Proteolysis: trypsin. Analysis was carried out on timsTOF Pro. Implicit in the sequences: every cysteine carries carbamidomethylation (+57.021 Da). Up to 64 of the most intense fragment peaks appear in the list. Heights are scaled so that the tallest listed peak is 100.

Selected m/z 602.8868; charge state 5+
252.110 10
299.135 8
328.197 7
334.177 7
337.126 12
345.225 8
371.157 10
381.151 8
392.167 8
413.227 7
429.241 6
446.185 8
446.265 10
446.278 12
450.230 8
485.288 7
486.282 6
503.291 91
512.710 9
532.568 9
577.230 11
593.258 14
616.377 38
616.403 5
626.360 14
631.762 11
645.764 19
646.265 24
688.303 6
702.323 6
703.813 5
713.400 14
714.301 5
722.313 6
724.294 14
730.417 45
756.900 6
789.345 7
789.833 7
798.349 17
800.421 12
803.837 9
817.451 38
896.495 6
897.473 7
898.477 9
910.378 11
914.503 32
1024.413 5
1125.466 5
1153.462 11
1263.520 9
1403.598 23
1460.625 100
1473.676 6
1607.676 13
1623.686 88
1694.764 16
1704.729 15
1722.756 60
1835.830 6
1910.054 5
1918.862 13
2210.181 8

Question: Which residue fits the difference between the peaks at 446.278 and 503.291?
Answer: The gap amounts to 57.013; the matching residue is glycine (G) at residue mass 57.021.

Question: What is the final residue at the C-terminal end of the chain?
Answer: R = arginine.

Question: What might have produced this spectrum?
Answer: HNHGFMWNEHLGYVLTCPSNLGTGLR
Certainty: 0.99

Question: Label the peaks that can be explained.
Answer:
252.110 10 b2
299.135 8 int. PSN
328.197 7 y3-NH3
334.177 7 int. LGY
337.126 12 unassigned
345.225 8 y3
371.157 10 b3-H2O
381.151 8 int. NEH
392.167 8 unassigned
413.227 7 unassigned
429.241 6 y4-NH3
446.185 8 b4
446.265 10 unassigned
446.278 12 y4
450.230 8 unassigned
485.288 7 y5-H2O
486.282 6 unassigned
503.291 91 y5
512.710 9 b8 2+
532.568 9 unassigned
577.230 11 b9 2+
593.258 14 b5
616.377 38 y6
616.403 5 unassigned
626.360 14 unassigned
631.762 11 unassigned
645.764 19 b10 2+
646.265 24 b10 2+ iso1
688.303 6 unassigned
702.323 6 unassigned
703.813 5 unassigned
713.400 14 y7-NH3
714.301 5 unassigned
722.313 6 b12-NH3 2+
724.294 14 b6
730.417 45 y7
756.900 6 unassigned
789.345 7 unassigned
789.833 7 unassigned
798.349 17 unassigned
800.421 12 y8-NH3
803.837 9 b13-NH3 2+
817.451 38 y8
896.495 6 y9-H2O
897.473 7 y9-NH3
898.477 9 unassigned
910.378 11 b7
914.503 32 y9
1024.413 5 b8
1125.466 5 a9
1153.462 11 b9
1263.520 9 unassigned
1403.598 23 b11
1460.625 100 b12
1473.676 6 unassigned
1607.676 13 unassigned
1623.686 88 b13
1694.764 16 a14
1704.729 15 b14-H2O
1722.756 60 b14
1835.830 6 b15
1910.054 5 unassigned
1918.862 13 b16-H2O
2210.181 8 unassigned

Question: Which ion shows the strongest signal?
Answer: m/z: 1460.625 | Ion: b12 | Description: the first 12 residues (HNHGFMWNEHLG), charge 1+

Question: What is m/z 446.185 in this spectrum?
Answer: You are looking at b4 at m/z 446.185, which corresponds to the first 4 residues (HNHG), charge 1+.

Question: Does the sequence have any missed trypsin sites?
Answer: None were missed.

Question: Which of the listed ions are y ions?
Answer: y3, y4, y5, y6, y7, y8 and y9.